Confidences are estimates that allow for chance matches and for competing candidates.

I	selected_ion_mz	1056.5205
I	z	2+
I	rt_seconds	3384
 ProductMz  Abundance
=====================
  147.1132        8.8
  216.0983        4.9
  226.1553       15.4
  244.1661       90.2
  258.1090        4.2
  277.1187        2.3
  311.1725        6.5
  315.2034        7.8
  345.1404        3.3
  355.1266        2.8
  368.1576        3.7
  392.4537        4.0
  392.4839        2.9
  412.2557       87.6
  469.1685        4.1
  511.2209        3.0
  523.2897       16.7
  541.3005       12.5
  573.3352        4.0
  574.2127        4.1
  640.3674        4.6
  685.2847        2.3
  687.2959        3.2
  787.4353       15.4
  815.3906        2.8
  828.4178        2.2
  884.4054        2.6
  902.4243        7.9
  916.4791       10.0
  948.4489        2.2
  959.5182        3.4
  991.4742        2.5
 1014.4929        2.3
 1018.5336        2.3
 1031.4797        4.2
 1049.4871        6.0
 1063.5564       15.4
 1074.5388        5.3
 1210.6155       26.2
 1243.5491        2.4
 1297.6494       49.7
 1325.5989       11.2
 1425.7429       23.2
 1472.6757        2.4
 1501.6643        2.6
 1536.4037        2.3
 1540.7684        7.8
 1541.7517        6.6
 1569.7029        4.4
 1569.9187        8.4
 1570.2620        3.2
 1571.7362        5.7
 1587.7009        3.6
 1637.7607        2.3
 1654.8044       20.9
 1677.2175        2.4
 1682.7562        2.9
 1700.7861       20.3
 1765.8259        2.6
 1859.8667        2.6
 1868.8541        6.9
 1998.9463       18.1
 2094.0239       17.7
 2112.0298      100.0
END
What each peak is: 147.1132 = y1; 216.0983 = int(SQ); 226.1553 = y2-H2O; 244.1661 = y2; 258.1090 = int(QE); 277.1187 = int(FE); 311.1725 = b3-H2O; 315.2034 = y3; 345.1404 = int(SQE); 412.2557 = y4; 511.2209 = int(SFFE); 523.2897 = y5-H2O; 541.3005 = y5; 640.3674 = y6; 687.2959 = b6; 787.4353 = y7; 815.3906 = b7; 884.4054 = b8-H2O; 902.4243 = b8; 916.4791 = y8; 1031.4797 = b9-H2O; 1049.4871 = b9; 1063.5564 = y9; 1210.6155 = y10; 1297.6494 = y11; 1325.5989 = b11; 1425.7429 = y12; 1472.6757 = b12; 1540.7684 = y13; 1571.7362 = b13; 1654.8044 = y14; 1700.7861 = b14; 1998.9463 = y17; 2112.0298 = precursor
Match: ISQENDKSFFEFVEPAPK
Chance of being right: 0.99
Other candidates: nothing close
Modified residues: none | Error: +2.5 ppm | Matched intensity: 84% | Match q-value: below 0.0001 | Order not shown by the fragments: S2-E4

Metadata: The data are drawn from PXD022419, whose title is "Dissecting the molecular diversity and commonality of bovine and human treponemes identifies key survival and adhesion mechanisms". The sample: organism: Treponema phagedenis; material: cell pellet. Cleavage enzyme: trypsin. The instrument in this experiment was Q Exactive.